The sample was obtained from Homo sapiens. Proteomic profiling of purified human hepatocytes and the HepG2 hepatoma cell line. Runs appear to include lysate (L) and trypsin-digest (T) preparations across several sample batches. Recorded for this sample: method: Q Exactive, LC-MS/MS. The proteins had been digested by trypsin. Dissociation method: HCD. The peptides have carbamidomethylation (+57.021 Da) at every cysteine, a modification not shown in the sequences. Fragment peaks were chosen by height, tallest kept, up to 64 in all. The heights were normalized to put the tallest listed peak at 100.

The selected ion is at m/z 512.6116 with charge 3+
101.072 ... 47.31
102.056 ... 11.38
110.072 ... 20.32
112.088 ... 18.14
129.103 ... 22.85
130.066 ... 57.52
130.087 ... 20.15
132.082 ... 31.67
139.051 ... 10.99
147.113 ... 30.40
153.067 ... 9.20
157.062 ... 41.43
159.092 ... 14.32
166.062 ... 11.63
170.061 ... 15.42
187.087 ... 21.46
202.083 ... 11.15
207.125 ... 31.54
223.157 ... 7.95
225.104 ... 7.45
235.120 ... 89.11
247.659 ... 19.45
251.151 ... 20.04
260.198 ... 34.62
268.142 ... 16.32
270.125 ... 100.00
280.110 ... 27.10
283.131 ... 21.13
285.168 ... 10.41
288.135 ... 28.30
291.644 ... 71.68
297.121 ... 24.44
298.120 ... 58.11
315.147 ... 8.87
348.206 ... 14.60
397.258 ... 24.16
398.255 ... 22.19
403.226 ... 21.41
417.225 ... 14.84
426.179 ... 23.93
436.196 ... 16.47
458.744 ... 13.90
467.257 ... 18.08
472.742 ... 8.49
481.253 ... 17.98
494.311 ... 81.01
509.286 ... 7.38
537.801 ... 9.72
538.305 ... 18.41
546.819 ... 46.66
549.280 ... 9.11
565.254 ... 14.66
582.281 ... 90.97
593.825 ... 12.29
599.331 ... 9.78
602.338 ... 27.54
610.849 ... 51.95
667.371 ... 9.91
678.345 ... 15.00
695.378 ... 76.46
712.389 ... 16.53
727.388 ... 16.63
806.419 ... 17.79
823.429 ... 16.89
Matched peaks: imm(Q) at 101.072, a1 at 102.056, imm(H) at 110.072, imm(R-NH3) at 112.088, y1-H2O at 129.103, y1-NH3 at 130.087, y1 at 147.113, imm(W) at 159.092, int SN at 202.083, int PH-CO at 207.125, int HL-CO at 223.157, int PH at 235.120, y4++ at 247.659, int HL at 251.151, y2 at 260.198, int QR at 285.168, a2 at 288.135, b4-H2O++ at 291.644, b2-H2O at 298.120, int WQ at 315.147, int PHL at 348.206, y3 at 397.258, int QRL at 398.255, b3-H2O at 426.179, int SNPH at 436.196, y4 at 494.311, y9-NH3++ at 538.305, y9++ at 546.819, b4-H2O at 582.281, y10-NH3++ at 602.338, y10++ at 610.849, y7-NH3 at 806.419
Peptide: EWQRLQSNPHLK (confidence 99%)
Monoisotopic mass: 1534.8005 Da | Error: +8.1 ppm | Protein: Aminoacylase-1 (ACY1, Q03154) | Position in protein: 233-244 | Protein's organism: Homo sapiens | Order not fixed by the main ion series: E1-W2, R4-N8